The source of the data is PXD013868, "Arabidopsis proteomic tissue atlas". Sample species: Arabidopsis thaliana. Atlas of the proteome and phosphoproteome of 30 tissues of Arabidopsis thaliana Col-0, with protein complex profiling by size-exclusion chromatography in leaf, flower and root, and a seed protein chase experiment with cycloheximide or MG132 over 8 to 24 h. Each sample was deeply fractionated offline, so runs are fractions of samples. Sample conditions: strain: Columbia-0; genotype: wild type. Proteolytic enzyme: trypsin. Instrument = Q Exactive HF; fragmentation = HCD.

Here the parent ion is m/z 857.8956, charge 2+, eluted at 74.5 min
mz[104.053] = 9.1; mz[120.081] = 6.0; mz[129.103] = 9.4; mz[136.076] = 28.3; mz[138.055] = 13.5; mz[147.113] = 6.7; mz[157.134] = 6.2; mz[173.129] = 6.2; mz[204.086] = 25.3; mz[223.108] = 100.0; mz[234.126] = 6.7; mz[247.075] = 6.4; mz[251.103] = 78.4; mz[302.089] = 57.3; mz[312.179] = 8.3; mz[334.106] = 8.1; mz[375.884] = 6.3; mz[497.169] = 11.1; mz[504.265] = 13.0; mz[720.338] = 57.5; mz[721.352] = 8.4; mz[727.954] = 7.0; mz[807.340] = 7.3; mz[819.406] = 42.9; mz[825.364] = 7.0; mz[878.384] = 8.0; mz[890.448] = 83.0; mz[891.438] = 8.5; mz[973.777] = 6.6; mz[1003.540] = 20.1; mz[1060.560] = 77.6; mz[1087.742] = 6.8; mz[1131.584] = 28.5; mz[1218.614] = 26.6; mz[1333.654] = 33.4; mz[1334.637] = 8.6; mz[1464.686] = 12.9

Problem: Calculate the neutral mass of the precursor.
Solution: The value is 1713.777 Da, the product of (m/z − 1.00728) and 2.

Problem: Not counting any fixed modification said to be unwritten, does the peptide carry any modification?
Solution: None.

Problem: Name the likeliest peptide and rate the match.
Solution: SYMDSAGLAVTDDEIK (confident, 99%)

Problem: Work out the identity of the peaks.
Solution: y1 (147.113); y4 (504.265); y6 (720.338); y7 (819.406); y8 (890.448); y9 (1003.540); y10 (1060.560); y11 (1131.584); y12 (1218.614); y13 (1333.654); y14 (1464.686); b2 (251.103); b4 (497.169); y1-H2O (129.103); b8-H2O (807.340); b9-H2O (878.384); a2 (223.108); int. MD (247.075); int. MDS (334.106); immonium M (104.053); immonium Y (136.076)

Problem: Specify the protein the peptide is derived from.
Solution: Calcium-binding protein CP1 (CP1, Q9FDX6), residues 120 to 135 (shared; other genes: 2).